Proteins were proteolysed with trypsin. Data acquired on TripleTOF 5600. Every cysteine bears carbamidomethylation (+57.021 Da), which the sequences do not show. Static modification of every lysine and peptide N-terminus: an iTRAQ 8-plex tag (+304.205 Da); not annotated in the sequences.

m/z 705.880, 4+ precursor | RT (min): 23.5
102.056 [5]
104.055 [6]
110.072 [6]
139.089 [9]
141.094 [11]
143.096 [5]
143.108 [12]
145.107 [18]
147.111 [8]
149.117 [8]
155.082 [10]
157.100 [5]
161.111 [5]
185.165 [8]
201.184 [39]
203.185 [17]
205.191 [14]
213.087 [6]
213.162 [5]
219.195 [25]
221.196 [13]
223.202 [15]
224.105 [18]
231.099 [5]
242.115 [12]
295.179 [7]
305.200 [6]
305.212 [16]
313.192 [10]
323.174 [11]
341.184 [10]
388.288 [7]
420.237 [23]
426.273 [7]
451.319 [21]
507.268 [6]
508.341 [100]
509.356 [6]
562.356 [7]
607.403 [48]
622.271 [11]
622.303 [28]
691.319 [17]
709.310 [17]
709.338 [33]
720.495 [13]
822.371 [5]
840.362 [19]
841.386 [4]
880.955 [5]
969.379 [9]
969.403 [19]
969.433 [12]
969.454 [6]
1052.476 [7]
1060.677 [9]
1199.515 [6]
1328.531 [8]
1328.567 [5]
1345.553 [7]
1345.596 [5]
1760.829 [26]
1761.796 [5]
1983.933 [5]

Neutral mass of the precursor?
It is 2819.491 Da, since (m/z − 1.00728) × 4 gives that value.

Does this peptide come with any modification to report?
Negative.

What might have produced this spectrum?
DSDSMETEEKPGSVLVGK
Reliability: 99%
Next best: n/a

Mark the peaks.
imm. E (102.056), imm. M (104.055), internal PG (155.082), internal ET-H2O (213.087), internal ET (231.099), internal PGS (242.115), intact tag (305.212), internal PGSV (341.184), b1 (420.237), y1 (451.319), b2 (507.268), y2 (508.341), y3 (607.403), b3 (622.303), b4-H2O (691.319), b4 (709.338), y4 (720.495), b5-H2O (822.371), b5 (840.362), b6 (969.403), y8 (1060.677), b8 (1199.515), b9 (1328.531), b10 (1760.829), b13-H2O (1983.933)